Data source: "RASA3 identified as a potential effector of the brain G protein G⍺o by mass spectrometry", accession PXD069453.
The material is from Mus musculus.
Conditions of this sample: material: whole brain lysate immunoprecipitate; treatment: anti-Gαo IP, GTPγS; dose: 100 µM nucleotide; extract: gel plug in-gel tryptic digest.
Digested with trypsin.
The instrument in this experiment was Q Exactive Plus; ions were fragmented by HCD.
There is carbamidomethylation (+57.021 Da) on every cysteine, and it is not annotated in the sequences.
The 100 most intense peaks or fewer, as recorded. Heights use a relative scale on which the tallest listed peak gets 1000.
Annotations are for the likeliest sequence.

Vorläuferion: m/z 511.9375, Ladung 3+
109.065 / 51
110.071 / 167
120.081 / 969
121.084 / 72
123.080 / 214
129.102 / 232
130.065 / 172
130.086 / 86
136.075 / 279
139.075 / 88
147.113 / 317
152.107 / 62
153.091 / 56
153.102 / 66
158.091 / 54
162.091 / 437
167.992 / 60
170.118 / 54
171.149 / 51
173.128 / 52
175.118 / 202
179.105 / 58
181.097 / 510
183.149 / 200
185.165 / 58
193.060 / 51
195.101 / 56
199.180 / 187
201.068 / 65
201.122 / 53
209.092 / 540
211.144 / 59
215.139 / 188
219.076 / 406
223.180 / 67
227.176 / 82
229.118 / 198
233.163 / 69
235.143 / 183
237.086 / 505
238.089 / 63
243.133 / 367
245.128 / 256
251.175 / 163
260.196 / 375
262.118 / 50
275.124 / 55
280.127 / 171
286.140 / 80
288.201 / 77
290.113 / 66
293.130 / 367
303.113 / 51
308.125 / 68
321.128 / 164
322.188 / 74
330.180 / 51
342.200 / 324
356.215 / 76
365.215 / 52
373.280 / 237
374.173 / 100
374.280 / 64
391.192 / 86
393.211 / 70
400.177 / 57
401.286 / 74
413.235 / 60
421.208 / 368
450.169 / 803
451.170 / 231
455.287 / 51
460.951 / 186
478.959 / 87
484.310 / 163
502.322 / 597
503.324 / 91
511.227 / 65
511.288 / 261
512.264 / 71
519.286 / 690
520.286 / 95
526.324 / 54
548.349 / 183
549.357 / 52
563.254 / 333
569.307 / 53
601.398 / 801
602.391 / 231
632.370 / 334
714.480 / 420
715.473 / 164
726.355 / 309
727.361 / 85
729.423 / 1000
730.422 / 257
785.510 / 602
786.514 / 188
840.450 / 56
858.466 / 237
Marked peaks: 147.113 [y1] | 519.286 [y4] | 632.370 [y5] | 729.423 [y6] | 365.215 [y6^2] | 858.466 [y7] | 321.128 [b2] | 450.169 [b3] | 563.254 [b4] | 129.102 [y1-18] | 130.086 [y1-17] | 840.450 [y7-18] | 303.113 [b2-18] | 293.130 [a2] | 356.215 [internal ELL] | 120.081 [Imm-F] | 121.084 [Imm-F isotope] | 451.170 [b3 isotope] | 520.286 [y4 isotope] | 730.422 [y6 isotope]
Suggested sequence: [Delta:H(2)C(2)]-FM[Oxidation]ELLEPLSERK (fairly confident)
Calculated monoisotopic mass: 1532.7909 Da
Mass error: -0.1 ppm
Backbone bonds with an ion: 8 of 11
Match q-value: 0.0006
Protein match: Spectrin beta chain, non-erythrocytic 1 (Sptbn1, Q62261)
Species: Mus musculus
Residues whose order the peaks leave open: F1-M2, S9-R11